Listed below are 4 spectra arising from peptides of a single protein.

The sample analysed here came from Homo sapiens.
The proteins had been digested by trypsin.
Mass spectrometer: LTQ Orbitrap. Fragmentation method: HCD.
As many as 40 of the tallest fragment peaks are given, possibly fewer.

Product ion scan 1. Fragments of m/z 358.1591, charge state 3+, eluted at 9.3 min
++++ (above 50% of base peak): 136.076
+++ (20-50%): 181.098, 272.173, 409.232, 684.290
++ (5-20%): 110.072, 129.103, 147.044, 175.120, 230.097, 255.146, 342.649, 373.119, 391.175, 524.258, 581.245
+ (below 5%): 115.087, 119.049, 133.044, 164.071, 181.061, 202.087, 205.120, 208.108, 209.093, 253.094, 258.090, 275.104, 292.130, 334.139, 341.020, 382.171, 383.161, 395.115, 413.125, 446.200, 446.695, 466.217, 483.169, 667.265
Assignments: {"y1": 175.120, "y2": 272.173, "y3": 409.232, "y3(2+)": 205.120, "y4": 524.258, "y5": 684.290, "y5(2+)": 342.649, "y6(2+)": 391.175, "b2": 292.130, "y2-NH3": 255.146, "y5-NH3": 667.265, "y5-NH3(2+)": 334.139, "y6-H2O(2+)": 382.171, "y7-H2O(2+)": 446.200, "y7-NH3(2+)": 446.695, "b2-NH3": 275.104, "int. PC[Carbamidomethyl]-CO": 230.097, "int. DH": 253.094, "int. PC[Carbamidomethyl]": 258.090, "int. PC[Carbamidomethyl]D": 373.119, "int. C[Carbamidomethyl]DH": 413.125, "imm. H": 110.072, "imm. C(cam)": 133.044, "imm. Y": 136.076}
Candidate sequences: {"YQPC[Carbamidomethyl]DHPR": "high"}

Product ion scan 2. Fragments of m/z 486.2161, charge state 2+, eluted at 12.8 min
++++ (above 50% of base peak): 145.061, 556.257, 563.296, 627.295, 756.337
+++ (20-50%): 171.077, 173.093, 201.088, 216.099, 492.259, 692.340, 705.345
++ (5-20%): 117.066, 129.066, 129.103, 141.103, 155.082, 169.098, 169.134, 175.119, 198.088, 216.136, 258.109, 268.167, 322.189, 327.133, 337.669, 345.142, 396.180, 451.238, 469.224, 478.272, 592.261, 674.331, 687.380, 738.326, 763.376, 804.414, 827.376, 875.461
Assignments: {"y1": 175.119, "y2": 322.189, "y3": 469.224, "y4": 556.257, "y5": 627.295, "y6": 756.337, "y7": 827.376, "b2": 145.061, "b3": 216.099, "b4": 345.142, "y4-CH4SO": 492.259, "y5-CH4SO": 563.296, "y6-CH4SO": 692.340, "y6-H2O": 738.326, "y7-CH4SO": 763.376, "b3-H2O": 198.088, "b4-H2O": 327.133, "a2": 117.066, "int. GA": 129.066, "int. AE-CO": 173.093, "int. AE": 201.088, "int. GAE": 258.109}
Candidate sequences: {"SGAEASM[Oxidation]FR": "high"}

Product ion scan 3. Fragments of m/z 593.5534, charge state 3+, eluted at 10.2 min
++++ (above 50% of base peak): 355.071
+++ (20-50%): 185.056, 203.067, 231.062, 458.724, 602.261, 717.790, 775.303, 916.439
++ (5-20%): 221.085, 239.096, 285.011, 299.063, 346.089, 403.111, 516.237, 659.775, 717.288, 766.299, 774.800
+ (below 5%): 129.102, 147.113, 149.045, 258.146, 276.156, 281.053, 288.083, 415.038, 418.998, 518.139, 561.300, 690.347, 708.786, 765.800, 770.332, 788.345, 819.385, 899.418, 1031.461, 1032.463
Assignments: {"y1": 147.113, "y2": 276.156, "y4": 561.300, "y5": 690.347, "y6": 819.385, "y7": 916.439, "y7(2+)": 458.724, "y8": 1031.461, "y8(2+)": 516.237, "y10(2+)": 602.261, "y11(2+)": 659.775, "y12(2+)": 717.288, "y13(2+)": 774.800, "b2": 231.062, "b3": 346.089, "y1-H2O": 129.102, "y2-H2O": 258.146, "y7-NH3": 899.418, "y13-H2O(2+)": 765.800, "a2": 203.067, "int. DDG": 288.083, "int. DDDG": 403.111, "int. PEEREE": 770.332, "y12(2+) 13C": 717.790, "y13-H2O(2+) 13C": 766.299, "y13(2+) 13C": 775.303, "y8 13C": 1032.463}
Candidate sequences: {"DDDDDGDDPEEREEK": "high"}

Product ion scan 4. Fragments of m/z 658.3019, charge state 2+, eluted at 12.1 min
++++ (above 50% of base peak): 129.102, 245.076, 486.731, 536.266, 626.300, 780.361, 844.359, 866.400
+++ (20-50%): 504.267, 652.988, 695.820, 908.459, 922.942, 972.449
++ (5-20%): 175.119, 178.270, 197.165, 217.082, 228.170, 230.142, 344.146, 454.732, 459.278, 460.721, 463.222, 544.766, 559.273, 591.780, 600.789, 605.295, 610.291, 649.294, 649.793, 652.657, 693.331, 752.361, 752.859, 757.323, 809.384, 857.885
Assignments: {"y1": 175.119, "y4": 463.222, "y5": 610.291, "y6": 757.323, "y7": 844.359, "y8": 972.449, "y8(2+)": 486.731, "y9(2+)": 536.266, "y10(2+)": 600.789, "b2": 245.076, "b3": 344.146, "b5": 559.273, "y6-CH4SO": 693.331, "y7-CH4SO": 780.361, "y8-CH4SO": 908.459, "y8-CH4SO(2+)": 454.732, "y9-CH4SO(2+)": 504.267, "y10-H2O(2+)": 591.780, "a2": 217.082, "parent-CH4SO(2+)": 626.300, "parent-H2O(2+)": 649.294, "parent-NH3(2+)": 649.793, "int. VK": 228.170}
Candidate sequences: {"DEVKSM[Oxidation]FSSNR": "high"}

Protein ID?
Histone-lysine N-methyltransferase EZH2 (EZH2, Q15910).

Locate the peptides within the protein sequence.
DEVKSMFSSNR (36-46), DDDDDGDDPEEREEK (185-199), SGAEASMFR (433-441), YQPCDHPR (520-527).

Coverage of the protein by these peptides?
Out of 746 residues, 43; that is 6%.